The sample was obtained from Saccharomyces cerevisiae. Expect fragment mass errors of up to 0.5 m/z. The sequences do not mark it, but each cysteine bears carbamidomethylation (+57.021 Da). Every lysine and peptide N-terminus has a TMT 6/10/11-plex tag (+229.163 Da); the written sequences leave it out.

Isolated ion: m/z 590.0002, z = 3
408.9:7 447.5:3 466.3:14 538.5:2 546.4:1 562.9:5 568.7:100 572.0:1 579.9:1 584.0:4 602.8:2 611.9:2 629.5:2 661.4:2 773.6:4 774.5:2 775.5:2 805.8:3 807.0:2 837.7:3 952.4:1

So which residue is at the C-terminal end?
Residue: lysine (K).

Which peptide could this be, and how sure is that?
KNDDGSM(ox)VAK 99%

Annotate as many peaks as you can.
b3^2 408.9
y2 447.5
b4^2 466.3
b7-H2O^2 602.8
y6 837.7